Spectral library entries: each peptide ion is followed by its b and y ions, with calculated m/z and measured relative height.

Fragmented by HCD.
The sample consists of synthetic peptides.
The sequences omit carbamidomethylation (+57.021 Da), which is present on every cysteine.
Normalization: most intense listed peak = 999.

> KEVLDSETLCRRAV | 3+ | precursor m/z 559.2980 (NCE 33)
(118.086,40) (y1)
(189.123,20) (y2)
(258.145,80) (b2)
(345.224,30) (y3)
(357.213,60) (b3)
(438.248,160) (y7++)
(470.297,20) (b4)
(502.769,10) (y8++)
(546.285,699) (y9++)
(585.324,20) (b5)
(603.798,250) (y10++)
(660.340,649) (y11++)
(661.356,170) (y5)
(709.875,969) (y12++)
(774.396,999) (y13++)
(779.904,50) (b13++)

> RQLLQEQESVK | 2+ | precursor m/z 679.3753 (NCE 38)
(147.113,999) (y1)
(246.181,370) (y2)
(285.167,150) (b2)
(320.200,110) (b5++)
(333.213,380) (y3)
(384.722,210) (b6++)
(398.251,400) (b3)
(448.751,70) (b7++)
(462.256,120) (y4)
(511.335,849) (b4)
(513.272,120) (b8++)
(556.788,20) (b9++)
(590.314,50) (y5)
(639.394,919) (b5)
(719.357,70) (y6)
(768.436,959) (b6)
(847.416,30) (y7)
(896.495,519) (b7)
(960.500,20) (y8)
(1025.537,539) (b8)
(1112.569,599) (b9)
(1211.638,140) (b10)

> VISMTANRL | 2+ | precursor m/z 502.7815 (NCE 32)
(132.102,30) (y1)
(213.160,130) (b2)
(300.192,40) (b3)
(402.246,20) (y3)
(473.283,70) (y4)
(574.331,200) (y5)
(705.371,110) (y6)
(792.403,999) (y7)
(905.487,60) (y8)

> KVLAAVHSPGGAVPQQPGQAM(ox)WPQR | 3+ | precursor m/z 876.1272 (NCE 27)
(175.119,34) (y1)
(228.171,23) (b2)
(400.230,204) (y3)
(483.329,34) (b5)
(509.296,34) (b11++)
(543.761,397) (y9++)
(544.814,261) (b12++)
(582.397,34) (b6)
(586.310,79) (y4)
(594.348,261) (b13++)
(607.790,45) (y10++)
(642.875,68) (b14++)
(706.904,79) (b15++)
(719.456,102) (b7)
(720.346,500) (y12++)
(733.345,57) (y5)
(769.880,23) (y13++)
(770.933,136) (b16++)
(804.382,114) (y6)
(806.488,193) (b8)
(819.460,34) (b17++)
(910.947,45) (y17++)
(932.441,34) (y7)
(989.462,57) (y8)
(1086.515,999) (y9)
(1088.621,114) (b12)
(1187.690,885) (b13)
(1214.573,114) (y10)
(1342.632,34) (y11)
(1412.801,57) (b15)
(1439.685,216) (y12)
(1540.859,57) (b16)

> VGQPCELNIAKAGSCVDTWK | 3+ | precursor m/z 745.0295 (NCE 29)
(147.113,30) (y1)
(157.097,80) (b2)
(285.156,220) (b3)
(333.192,30) (y2)
(434.240,60) (y3)
(549.267,30) (y4)
(576.279,40) (y10++)
(611.798,40) (y11++)
(668.340,20) (y12++)
(725.361,70) (y13++)
(781.903,50) (y14++)
(808.366,10) (y6)
(846.425,60) (y15++)
(895.398,30) (y7)
(926.440,90) (y16++)
(952.419,110) (y8)
(974.966,999) (y17++)
(1023.456,120) (y9)
(1067.506,80) (y19++)
(1151.551,50) (y10)
(1222.589,70) (y11)
(1335.673,20) (y12)
(1449.715,30) (y13)

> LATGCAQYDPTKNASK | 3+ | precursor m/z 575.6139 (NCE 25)
(147.113,10) (y1)
(185.128,300) (b2)
(234.145,10) (y2)
(286.176,40) (b3)
(373.214,100) (y7++)
(512.259,20) (y9++)
(576.288,80) (y10++)
(611.807,90) (y11++)
(691.822,90) (y12++)
(720.333,250) (y13++)
(745.420,60) (y7)
(770.857,999) (y14++)
(806.375,290) (y15++)
(860.447,20) (y8)
(1023.511,20) (y9)

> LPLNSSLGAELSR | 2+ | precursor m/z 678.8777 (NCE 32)
(175.119,80) (y1)
(211.144,549) (b2)
(262.151,50) (y2)
(324.228,90) (b3)
(375.235,100) (y3)
(438.271,80) (b4)
(504.278,60) (y4)
(525.303,40) (b5)
(573.809,10) (y11++)
(575.315,80) (y5)
(612.335,30) (b6)
(622.336,709) (y12++)
(632.336,509) (y6)
(745.420,310) (y7)
(832.452,430) (y8)
(919.484,559) (y9)
(982.520,20) (b10)
(1033.527,999) (y10)
(1146.611,609) (y11)
(1243.664,120) (y12)

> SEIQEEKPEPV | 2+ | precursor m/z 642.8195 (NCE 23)
(215.139,999) (y2)
(217.082,649) (b2)
(330.166,330) (b3)
(441.234,190) (y4)
(458.225,190) (b4)
(478.240,190) (y8++)
(534.782,829) (y9++)
(535.754,20) (b9++)
(569.329,220) (y5)
(584.280,80) (b10++)
(587.267,180) (b5)
(599.304,20) (y10++)
(698.372,340) (y6)
(716.310,170) (b6)
(827.415,689) (y7)
(844.405,80) (b7)
(941.457,20) (b8)
(955.473,569) (y8)
(1068.557,210) (y9)
(1070.500,629) (b9)

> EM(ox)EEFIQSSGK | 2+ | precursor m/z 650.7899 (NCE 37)
(147.113,190) (y1)
(204.134,370) (y2)
(277.085,220) (b2)
(291.166,480) (y3)
(378.198,999) (y4)
(506.257,509) (y5)
(535.170,30) (b4)
(619.341,460) (y6)
(682.239,20) (b5)
(766.409,380) (y7)
(895.452,190) (y8)
(1024.495,190) (y9)

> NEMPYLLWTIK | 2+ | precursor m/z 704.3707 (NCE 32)
(147.113,50) (y1)
(244.093,859) (b2)
(260.197,40) (y2)
(361.245,90) (y3)
(375.133,310) (b3)
(517.308,200) (y8++)
(547.324,210) (y4)
(582.828,30) (y9++)
(660.408,140) (y5)
(773.492,140) (y6)
(936.555,140) (y7)
(1033.608,999) (y8)
(1164.649,170) (y9)

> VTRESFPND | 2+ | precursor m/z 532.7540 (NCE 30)
(134.045,40) (y1)
(201.123,20) (b2)
(248.088,60) (y2)
(345.140,390) (y3)
(357.224,10) (b3)
(360.687,20) (b6++)
(409.214,60) (b7++)
(466.235,20) (b8++)
(573.299,70) (b5)
(720.367,999) (b6)
(864.385,20) (y7)
(931.463,20) (b8)
(965.432,30) (y8)